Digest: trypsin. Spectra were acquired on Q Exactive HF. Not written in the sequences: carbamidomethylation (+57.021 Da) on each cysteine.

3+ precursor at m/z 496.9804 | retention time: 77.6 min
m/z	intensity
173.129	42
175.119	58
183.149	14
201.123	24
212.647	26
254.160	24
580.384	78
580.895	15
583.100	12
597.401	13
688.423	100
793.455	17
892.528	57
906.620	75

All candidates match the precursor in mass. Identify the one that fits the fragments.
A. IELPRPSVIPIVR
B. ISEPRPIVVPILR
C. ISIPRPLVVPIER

ISEPRPIVVPILR, option B.

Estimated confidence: 99%
What each peak is:
688.423 → y12(2+)
580.384 → y10(2+)
906.620 → y8
175.119 → y1
892.528 → b8
173.129 → a2
201.123 → b2
254.160 → PR internal
793.455 → b7
597.401 → y5